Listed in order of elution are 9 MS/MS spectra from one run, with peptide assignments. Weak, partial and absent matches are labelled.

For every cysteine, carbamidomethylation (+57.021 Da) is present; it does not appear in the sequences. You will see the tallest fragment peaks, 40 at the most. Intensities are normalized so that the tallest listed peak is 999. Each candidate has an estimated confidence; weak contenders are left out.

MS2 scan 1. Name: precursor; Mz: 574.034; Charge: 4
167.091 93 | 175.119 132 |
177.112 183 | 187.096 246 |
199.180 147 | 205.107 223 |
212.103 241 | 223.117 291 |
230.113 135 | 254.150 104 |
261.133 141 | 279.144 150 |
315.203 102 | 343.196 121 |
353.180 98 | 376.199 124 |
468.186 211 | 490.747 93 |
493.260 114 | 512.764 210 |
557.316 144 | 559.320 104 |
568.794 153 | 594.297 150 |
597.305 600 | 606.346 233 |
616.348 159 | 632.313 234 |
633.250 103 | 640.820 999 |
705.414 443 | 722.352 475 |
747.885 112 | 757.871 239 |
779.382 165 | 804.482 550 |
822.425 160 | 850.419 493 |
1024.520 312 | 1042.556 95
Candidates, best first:
1. VNRDFFAYSGGVYRETAANR (high, 90%)
Modifications: none
Calculated monoisotopic mass: 2292.1036 Da
Cleavages seen: 8 of 19
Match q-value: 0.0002
Stretches of unproven order: V1-F5, G11-V12, Y13-N19
Marked peaks:
m/z 175.119: y1
m/z 490.747: y8^2
m/z 568.794: y10^2
m/z 597.305: y11^2
m/z 632.313: b5
m/z 640.820: y12^2
m/z 722.352: y13^2
m/z 757.871: y14^2
m/z 779.382: b6
m/z 822.425: a7
m/z 850.419: b7

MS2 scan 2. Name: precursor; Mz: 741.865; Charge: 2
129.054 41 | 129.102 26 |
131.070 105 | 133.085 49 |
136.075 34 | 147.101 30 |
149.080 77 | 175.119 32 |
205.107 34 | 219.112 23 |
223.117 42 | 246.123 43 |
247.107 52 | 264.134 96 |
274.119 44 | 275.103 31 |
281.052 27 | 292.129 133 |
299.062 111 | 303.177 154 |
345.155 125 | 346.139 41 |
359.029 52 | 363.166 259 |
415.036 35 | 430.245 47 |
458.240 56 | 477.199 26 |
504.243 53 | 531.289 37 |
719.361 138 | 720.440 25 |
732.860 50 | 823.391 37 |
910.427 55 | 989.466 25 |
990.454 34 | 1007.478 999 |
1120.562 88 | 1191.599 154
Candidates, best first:
1. QYAIPSYELDGAR (very high, 99%)
Modifications: none
Calculated monoisotopic mass: 1481.7151 Da
Cleavages seen: 8 of 12
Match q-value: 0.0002
Stretches of unproven order: Q1-Y2, S6-Y7, L9-D10, G11-A12
Marked peaks:
m/z 136.075: Imm-Y
m/z 175.119: y1
m/z 264.134: a2
m/z 274.119: b2-H2O
m/z 275.103: b2-NH3
m/z 292.129: b2
m/z 303.177: y3
m/z 345.155: b3-H2O
m/z 346.139: b3-NH3
m/z 363.166: b3
m/z 458.240: b4-H2O
m/z 477.199: int. PSYE
m/z 504.243: y9^2
m/z 531.289: y5
m/z 732.860: precursor-H2O^2
m/z 823.391: b7
m/z 910.427: y8
m/z 989.466: y9-H2O
m/z 990.454: y9-NH3
m/z 1007.478: y9
m/z 1120.562: y10
m/z 1191.599: y11

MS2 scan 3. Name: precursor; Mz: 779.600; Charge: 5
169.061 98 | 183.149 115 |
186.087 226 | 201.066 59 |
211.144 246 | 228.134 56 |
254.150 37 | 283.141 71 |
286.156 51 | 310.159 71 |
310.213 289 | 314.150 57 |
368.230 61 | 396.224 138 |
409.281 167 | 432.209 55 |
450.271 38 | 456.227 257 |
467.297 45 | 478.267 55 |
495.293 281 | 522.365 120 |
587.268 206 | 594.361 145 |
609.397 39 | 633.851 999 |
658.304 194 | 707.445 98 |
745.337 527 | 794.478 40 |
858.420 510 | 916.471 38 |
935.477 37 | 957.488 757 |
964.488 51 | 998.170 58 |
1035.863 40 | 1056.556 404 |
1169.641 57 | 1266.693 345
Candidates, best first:
1. NLQNSTVFPENREIVTVSPPNLITEDGATIGESHSK (low, 60%)
2. something else (low, 40%)
Marked peaks:
m/z 228.134: b2
m/z 456.227: y9-H2O^2
m/z 587.268: y5
m/z 658.304: b6
m/z 858.420: y8

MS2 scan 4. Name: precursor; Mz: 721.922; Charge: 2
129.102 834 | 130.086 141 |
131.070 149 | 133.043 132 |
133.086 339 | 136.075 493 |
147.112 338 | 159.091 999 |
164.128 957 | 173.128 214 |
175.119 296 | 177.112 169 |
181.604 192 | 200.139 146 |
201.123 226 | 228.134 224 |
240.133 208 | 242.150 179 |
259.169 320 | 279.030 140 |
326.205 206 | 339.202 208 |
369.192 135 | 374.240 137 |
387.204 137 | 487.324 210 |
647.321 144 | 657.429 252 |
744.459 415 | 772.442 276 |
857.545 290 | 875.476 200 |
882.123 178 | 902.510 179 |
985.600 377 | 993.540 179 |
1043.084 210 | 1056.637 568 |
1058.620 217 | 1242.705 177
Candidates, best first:
1. VTWAQLSVALNIK (very high, 99%)
Modifications: none
Calculated monoisotopic mass: 1441.8293 Da
Cleavages seen: 9 of 12
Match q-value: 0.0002
Stretches of unproven order: V1-T2, V8-A9, N11-I12
Marked peaks:
m/z 129.102: y1-H2O
m/z 130.086: y1-NH3
m/z 147.112: y1
m/z 159.091: Imm-W
m/z 173.128: a2
m/z 200.139: int. LN-CO
m/z 201.123: b2
m/z 228.134: int. LN
m/z 242.150: int. QL
m/z 369.192: b3-H2O
m/z 374.240: y3
m/z 387.204: b3
m/z 487.324: y4
m/z 657.429: y6
m/z 744.459: y7
m/z 857.545: y8
m/z 985.600: y9
m/z 1056.637: y10

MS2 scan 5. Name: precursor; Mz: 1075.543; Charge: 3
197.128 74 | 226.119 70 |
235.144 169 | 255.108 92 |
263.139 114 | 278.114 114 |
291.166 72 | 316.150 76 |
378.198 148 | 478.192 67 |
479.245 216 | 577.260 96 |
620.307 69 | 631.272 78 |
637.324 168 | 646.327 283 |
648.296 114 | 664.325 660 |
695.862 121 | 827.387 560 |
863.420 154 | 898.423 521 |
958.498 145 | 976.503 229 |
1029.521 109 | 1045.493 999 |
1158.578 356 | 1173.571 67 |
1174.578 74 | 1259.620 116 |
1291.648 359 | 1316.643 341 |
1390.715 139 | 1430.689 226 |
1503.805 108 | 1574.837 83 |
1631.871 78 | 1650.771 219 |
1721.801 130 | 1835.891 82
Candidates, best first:
1. VYNEAAKSIVTDVLAGYNGTIFAYGQTSSGK (very high, 99%)
Modifications: none
Calculated monoisotopic mass: 3223.6037 Da
Cleavages seen: 21 of 30
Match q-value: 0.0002
Stretches of unproven order: V1-Y2, N3-A5, K7-S8, V10-D12, G25-Q26, S29-K31
Marked peaks:
m/z 235.144: a2
m/z 263.139: b2
m/z 278.114: int. YN
m/z 291.166: y3
m/z 316.150: int. VTD
m/z 378.198: y4
m/z 478.192: int. YNEA
m/z 479.245: y5
m/z 577.260: b5
m/z 631.272: b6-NH3
m/z 637.324: b12-H2O^2
m/z 646.327: b12^2
m/z 648.296: b6
m/z 664.325: y7
m/z 695.862: b13^2
m/z 827.387: y8
m/z 863.420: b8
m/z 898.423: y9
m/z 958.498: b9-H2O
m/z 976.503: b9
m/z 1045.493: y10
m/z 1158.578: y11
m/z 1259.620: y12
m/z 1291.648: b12
m/z 1316.643: y13
m/z 1390.715: b13
m/z 1430.689: y14
m/z 1503.805: b14
m/z 1574.837: b15
m/z 1631.871: b16
m/z 1650.771: y16
m/z 1721.801: y17

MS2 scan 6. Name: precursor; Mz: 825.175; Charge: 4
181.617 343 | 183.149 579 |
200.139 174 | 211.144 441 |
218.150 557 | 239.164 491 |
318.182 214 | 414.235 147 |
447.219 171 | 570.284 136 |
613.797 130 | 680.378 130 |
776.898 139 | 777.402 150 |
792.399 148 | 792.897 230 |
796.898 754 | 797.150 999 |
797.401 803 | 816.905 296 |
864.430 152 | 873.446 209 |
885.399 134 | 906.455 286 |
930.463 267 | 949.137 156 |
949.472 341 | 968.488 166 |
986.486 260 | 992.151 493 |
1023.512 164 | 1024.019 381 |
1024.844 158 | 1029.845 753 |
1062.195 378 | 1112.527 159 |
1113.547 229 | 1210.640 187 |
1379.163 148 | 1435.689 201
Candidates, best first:
1. LPLEQQQRCVSVNLYSVLREFYQGGDAK (high, 90%)
Modifications: only the fixed ones
Calculated monoisotopic mass: 3296.6612 Da
Cleavages seen: 12 of 27
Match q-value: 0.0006
Stretches of unproven order: Q6-V10, S11-V12, Y15-E20, F21-Q23, G24-D26, A27-K28
Marked peaks:
m/z 183.149: a2
m/z 200.139: y2-H2O
m/z 211.144: b2
m/z 218.150: y2
m/z 414.235: int. SVNL
m/z 447.219: y5
m/z 776.898: b13^2
m/z 777.402: b13^2 isotope
m/z 796.898: y27^4
m/z 797.150: y27^4 isotope
m/z 797.401: y27^4 2nd isotope
m/z 816.905: y14^2
m/z 864.430: y15-H2O^2
m/z 873.446: y15^2
m/z 885.399: y8
m/z 906.455: y23^3
m/z 930.463: y16^2
m/z 949.137: y24^3
m/z 949.472: b16-H2O^2
m/z 992.151: y25^3
m/z 1023.512: y18^2
m/z 1024.019: y18^2 isotope
m/z 1029.845: y26^3
m/z 1062.195: y27^3

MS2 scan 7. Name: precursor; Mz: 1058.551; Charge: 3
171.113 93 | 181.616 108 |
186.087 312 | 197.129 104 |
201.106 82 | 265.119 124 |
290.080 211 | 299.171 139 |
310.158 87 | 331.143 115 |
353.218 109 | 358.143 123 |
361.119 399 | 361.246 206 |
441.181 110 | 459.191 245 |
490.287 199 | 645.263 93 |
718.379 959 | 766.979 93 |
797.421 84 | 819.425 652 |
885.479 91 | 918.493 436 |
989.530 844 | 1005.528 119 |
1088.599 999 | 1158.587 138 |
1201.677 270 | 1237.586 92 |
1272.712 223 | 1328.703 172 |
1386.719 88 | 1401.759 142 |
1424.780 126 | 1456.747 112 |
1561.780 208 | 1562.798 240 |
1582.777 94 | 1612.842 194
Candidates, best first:
1. GQLSNSGKLLCGLGAGVCEAIVAVTPMETIK (very high, 99%)
Modifications: only the fixed ones
Calculated monoisotopic mass: 3172.6294 Da
Cleavages seen: 17 of 30
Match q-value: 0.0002
Stretches of unproven order: G1-Q2, S4-L9, L10-C11, G12-L13, G14-A15, G16-V17, P26-M27, T29-K31
Marked peaks:
m/z 171.113: int. GL
m/z 186.087: b2
m/z 290.080: int. CE
m/z 299.171: b3
m/z 331.143: int. LCG
m/z 358.143: int. PME
m/z 361.119: int. CEA
m/z 361.246: y3
m/z 459.191: int. TPME
m/z 490.287: y4
m/z 718.379: y6
m/z 819.425: y7
m/z 885.479: b9
m/z 918.493: y8
m/z 989.530: y9
m/z 1088.599: y10
m/z 1158.587: b11
m/z 1201.677: y11
m/z 1272.712: y12
m/z 1328.703: b13
m/z 1401.759: y13
m/z 1456.747: b15
m/z 1561.780: y14
m/z 1612.842: b17

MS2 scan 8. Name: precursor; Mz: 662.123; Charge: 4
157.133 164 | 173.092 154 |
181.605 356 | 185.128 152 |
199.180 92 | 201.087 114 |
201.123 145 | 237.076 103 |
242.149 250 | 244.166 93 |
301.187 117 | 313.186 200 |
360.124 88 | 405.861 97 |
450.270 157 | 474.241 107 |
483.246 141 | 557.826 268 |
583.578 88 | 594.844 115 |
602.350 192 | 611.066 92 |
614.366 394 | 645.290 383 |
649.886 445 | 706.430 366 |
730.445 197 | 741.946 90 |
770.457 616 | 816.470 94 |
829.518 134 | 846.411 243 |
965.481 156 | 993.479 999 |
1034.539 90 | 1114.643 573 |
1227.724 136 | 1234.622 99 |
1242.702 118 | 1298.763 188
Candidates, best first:
1. AEMARLSSFIGAIAIGDLVKSTLGPK (very high, 99%)
Modifications: none
Calculated monoisotopic mass: 2644.4622 Da
Cleavages seen: 14 of 25
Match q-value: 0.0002
Stretches of unproven order: A1-E2, M3-S8, G16-L18, S21-L23, P25-K26
Marked peaks:
m/z 157.133: int. AI-CO
m/z 173.092: a2
m/z 185.128: int. AI
m/z 201.087: b2
m/z 201.123: int. LS
m/z 242.149: int. IGA
m/z 244.166: y2
m/z 301.187: y3
m/z 313.186: int. GAIA
m/z 557.826: y11^2
m/z 602.350: y6
m/z 614.366: y12^2
m/z 649.886: y13^2
m/z 706.430: y14^2
m/z 730.445: y7
m/z 741.946: y15^2
m/z 770.457: y16^2
m/z 829.518: y8
m/z 846.411: b8
m/z 965.481: a9
m/z 993.479: b9
m/z 1114.643: y11
m/z 1227.724: y12
m/z 1234.622: b12
m/z 1298.763: y13

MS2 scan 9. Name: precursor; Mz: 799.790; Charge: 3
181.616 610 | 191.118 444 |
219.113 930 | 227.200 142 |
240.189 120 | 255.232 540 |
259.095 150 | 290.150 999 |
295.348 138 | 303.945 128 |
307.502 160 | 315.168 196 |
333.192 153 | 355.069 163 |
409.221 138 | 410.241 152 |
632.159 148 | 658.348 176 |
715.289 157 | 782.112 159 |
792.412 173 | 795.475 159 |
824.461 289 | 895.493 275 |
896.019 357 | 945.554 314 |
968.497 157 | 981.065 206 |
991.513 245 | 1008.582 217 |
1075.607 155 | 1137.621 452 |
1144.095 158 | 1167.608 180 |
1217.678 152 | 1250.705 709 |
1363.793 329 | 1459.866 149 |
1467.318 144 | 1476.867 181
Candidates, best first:
1. FAAFAVGGSIILLEIAHQEGLIK (very high, 99%)
Modifications: none
Calculated monoisotopic mass: 2396.3468 Da
Cleavages seen: 13 of 22
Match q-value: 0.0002
Stretches of unproven order: F1-A2, G7-S9, H17-K23
Marked peaks:
m/z 191.118: a2
m/z 219.113: b2
m/z 290.150: b3
m/z 795.475: y14^2
m/z 824.461: y7
m/z 895.493: y8
m/z 896.019: y17^2
m/z 945.554: y18^2
m/z 981.065: y19^2
m/z 1008.582: y9
m/z 1137.621: y10
m/z 1250.705: y11
m/z 1363.793: y12
m/z 1459.866: y13-NH3
m/z 1476.867: y13

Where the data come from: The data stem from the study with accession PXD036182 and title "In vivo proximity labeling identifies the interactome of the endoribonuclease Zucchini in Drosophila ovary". Species of origin: Drosophila melanogaster. Ovaries lysed in SDS, acetone precipitated, urea denatured, reduced, alkylated, trypsin digested; biotinylated peptides enriched on streptavidin beads and eluted with acetonitrile/TFA; label-free LC-MS/MS on Orbitrap Eclipse. Sample conditions: material: ovary; extract: streptavidin-enriched biotinylated peptides. The protein sample was treated with trypsin for digestion. The mass spectrometer used was Orbitrap Eclipse, with HCD as the fragmentation method.